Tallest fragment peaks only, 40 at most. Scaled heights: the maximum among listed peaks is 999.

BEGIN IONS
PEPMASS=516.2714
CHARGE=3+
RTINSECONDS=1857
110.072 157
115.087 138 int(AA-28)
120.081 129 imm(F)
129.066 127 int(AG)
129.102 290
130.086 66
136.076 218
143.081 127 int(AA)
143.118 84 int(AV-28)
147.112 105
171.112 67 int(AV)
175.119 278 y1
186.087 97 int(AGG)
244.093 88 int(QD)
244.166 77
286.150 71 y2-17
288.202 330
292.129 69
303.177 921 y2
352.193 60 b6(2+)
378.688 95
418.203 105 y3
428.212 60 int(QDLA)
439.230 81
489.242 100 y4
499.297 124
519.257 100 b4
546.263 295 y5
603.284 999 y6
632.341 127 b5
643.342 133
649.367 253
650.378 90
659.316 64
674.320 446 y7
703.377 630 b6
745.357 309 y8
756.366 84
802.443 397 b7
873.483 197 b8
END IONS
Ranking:
1. KFQDLAVAAGGADQR (0.99)
Elemental formula: C66H107N21O22
Theoretical neutral mass: 1545.7900 Da
Error: +1.6 ppm
Intensity explained: 73%
Cleavages seen: 11 of 14
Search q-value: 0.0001
Protein match: Immune mapped protein 2 N-terminal domain-containing protein (TGGT1_293470, A0A125YZ06)
Species: Toxoplasma gondii
Order not shown by the fragments: K1-D4

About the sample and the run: The sample is from Toxoplasma gondii GT1. The proteins were cleaved with trypsin. Instrument used: Q Exactive Plus.